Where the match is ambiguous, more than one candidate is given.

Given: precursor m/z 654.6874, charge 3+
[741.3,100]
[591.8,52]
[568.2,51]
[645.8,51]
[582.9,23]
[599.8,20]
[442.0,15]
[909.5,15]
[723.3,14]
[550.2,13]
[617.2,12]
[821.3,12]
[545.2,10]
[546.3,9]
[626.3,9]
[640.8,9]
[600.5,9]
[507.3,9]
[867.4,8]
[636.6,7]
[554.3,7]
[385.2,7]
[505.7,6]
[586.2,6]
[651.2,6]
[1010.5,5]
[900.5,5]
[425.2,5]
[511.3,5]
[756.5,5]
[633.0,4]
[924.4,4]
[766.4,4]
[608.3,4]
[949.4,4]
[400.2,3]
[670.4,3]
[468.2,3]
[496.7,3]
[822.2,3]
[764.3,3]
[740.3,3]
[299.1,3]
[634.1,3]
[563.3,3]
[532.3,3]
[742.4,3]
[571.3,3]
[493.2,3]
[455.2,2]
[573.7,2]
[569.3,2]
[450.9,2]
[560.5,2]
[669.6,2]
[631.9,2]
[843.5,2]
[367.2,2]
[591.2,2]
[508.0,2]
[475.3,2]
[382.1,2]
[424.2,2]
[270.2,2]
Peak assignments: y3 (425.2), b8 2+ (507.3), y4 (554.3), b10 2+ (599.8), y5 (651.2), b5 (756.5), y6 (764.3), y7 (821.3), y7 isotope (822.2), b6 (843.5), b7 (900.5), y8 (949.4)
Putative peptide: [TMTpro]-LGAPLSGLQGLPEC[Methylthio]TR (prob. 90%)
Modifications: a TMTpro tag on the N-terminus and methylthio (MMTS) blocking on C14
Calculated monoisotopic mass: 1961.0399 Da
Precursor mass error: +0.2 ppm
Share of listed intensity explained: 13%
Protein: PDZ and LIM domain protein 4 (PDLIM4, P50479)
Location: 242-257
Measured neutral mass: 1961.040 Da
Residues the ladder does not order: L1-L5, C14-R16

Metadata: The biological material was derived from Homo sapiens. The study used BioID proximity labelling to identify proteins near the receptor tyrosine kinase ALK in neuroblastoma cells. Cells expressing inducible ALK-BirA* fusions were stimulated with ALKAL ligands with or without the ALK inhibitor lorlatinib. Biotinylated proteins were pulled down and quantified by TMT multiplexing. Digestion enzyme: trypsin. Instrument = Orbitrap Fusion Lumos; fragmentation = CID. Fragments were measured at unit resolution, so match them within 0.5 m/z.